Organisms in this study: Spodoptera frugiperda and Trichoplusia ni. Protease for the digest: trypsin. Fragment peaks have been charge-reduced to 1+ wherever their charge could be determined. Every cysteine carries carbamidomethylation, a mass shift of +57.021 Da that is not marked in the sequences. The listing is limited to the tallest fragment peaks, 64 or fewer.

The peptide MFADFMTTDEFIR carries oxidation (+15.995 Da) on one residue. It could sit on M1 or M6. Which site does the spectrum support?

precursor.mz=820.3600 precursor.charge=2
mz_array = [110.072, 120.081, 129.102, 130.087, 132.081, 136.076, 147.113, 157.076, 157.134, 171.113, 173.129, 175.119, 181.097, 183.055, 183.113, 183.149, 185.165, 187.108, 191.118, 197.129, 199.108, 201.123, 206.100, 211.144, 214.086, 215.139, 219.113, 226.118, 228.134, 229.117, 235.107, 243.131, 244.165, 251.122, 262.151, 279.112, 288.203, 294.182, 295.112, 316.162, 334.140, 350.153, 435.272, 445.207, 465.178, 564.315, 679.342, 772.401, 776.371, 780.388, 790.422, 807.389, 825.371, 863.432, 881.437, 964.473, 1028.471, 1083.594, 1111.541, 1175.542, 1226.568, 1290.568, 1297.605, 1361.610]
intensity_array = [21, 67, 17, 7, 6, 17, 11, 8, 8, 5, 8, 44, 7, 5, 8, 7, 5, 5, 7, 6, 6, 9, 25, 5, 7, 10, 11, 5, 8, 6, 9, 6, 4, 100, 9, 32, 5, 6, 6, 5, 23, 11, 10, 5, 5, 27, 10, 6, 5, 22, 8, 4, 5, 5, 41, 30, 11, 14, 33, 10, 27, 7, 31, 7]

The modification must be on M6, not on M1, to fit b3 at 350.153, y8 at 1028.471 and y9 at 1175.542. MFADFM[+15.9949]TTDEFIR, modified at M6.

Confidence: 99%
Peak labels: 120.081: immonium F | 175.119: y1 | 191.118: FA-CO internal | 219.113: FA internal | 251.122: a2 | 288.203: y2 | 295.112: FM[+15.9949] internal | 334.140: FAD internal | 350.153: b3 | 435.272: y3 | 465.178: b4 | 564.315: y4 | 679.342: y5 | 780.388: y6 | 863.432: y7-H2O | 881.437: y7 | 964.473: y8-CH4SO | 1028.471: y8 | 1111.541: y9-CH4SO | 1175.542: y9 | 1226.568: y10-CH4SO | 1290.568: y10 | 1297.605: y11-CH4SO | 1361.610: y11